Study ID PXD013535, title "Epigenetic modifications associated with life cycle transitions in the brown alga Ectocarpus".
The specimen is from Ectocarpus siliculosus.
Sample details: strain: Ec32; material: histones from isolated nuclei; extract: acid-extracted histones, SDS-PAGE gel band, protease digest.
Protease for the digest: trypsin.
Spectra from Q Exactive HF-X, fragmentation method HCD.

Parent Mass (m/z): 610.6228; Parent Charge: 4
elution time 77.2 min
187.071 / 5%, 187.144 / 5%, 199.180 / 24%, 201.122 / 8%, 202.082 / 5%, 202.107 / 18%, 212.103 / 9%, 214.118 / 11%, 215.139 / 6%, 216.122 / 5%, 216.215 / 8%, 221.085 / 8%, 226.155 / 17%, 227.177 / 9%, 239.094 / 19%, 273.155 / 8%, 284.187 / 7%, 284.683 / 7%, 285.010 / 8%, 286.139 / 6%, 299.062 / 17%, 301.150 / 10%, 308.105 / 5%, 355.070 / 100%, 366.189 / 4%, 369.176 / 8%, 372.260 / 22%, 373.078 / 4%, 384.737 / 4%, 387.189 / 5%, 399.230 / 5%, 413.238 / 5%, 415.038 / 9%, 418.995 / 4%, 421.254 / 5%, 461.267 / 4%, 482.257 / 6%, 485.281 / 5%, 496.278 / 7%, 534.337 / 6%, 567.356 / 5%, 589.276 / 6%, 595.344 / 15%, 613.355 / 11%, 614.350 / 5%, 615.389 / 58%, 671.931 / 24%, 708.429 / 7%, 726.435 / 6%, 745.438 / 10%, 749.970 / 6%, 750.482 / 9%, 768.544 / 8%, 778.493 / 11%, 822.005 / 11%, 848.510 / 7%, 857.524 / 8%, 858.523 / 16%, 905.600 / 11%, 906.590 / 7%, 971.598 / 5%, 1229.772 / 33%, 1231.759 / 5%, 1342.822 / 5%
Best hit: LLGEVTIASGGVLPNIHAVLLPKK (confidence 0.99)
Elemental formula: C113H195N29O30
Monoisotopic mass: 2438.4625 Da
Error: -0.2 ppm
Intensity explained: 44%
Bond coverage: 12 of 23
Precursor neutral mass: 2438.462 Da
Fragment assignments: 372.260 (y3); 768.544 (y7); 905.600 (y8); 1229.772 (y11); 615.389 (y11^2+); 671.931 (y12^2+); 749.970 (y14^2+); 778.493 (y15^2+); 822.005 (y16^2+); 857.524 (y17^2+); 227.177 (b2); 413.238 (b4); 613.355 (b6); 726.435 (b7); 848.510 (y17-H2O^2+); 595.344 (b6-H2O); 708.429 (b7-H2O); 199.180 (a2); 202.082 (internal SGG); 214.118 (internal GGV); 286.139 (internal GEV); 301.150 (internal SGGV); 387.189 (internal GEVT); 421.254 (internal IHAV)